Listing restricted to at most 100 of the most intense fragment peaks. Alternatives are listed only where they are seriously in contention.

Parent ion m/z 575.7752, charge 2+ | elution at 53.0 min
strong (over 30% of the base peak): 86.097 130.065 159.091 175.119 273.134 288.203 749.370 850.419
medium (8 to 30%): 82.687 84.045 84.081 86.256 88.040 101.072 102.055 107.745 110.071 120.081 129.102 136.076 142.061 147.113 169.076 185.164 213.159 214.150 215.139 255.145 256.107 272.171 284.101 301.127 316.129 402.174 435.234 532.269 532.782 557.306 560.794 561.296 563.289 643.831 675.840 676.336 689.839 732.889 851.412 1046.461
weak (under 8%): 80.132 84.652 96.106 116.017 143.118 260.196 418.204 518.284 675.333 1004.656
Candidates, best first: {"NWTWQYPR": 0.99}
Precursor mass error: +0.2 ppm; Explained intensity: 41%; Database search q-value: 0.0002; Species: Aspergillus brasiliensis; Order taken from the database: N1-W2
What each peak is: y1 (175.119) | y2 (272.171) | y3 (435.234) | y4 (563.289) | y5 (749.370) | y6 (850.419) | b2 (301.127) | b3 (402.174) | y2-NH3 (255.145) | y3-NH3 (418.204) | b2-NH3 (284.101) | a2 (273.134) | Q-NH3 immonium (84.045) | Q immonium (101.072) | Y immonium (136.076) | W immonium (159.091)

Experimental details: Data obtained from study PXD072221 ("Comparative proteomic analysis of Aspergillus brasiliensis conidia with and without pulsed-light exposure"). Sample source (organism): Aspergillus brasiliensis CBS 101740. Recorded for this sample: strain: CBS 101740; material: conidia; treatment: pulsed light; dose: 1.24 J/cm2. Digested with trypsin. MS used: Q Exactive HF.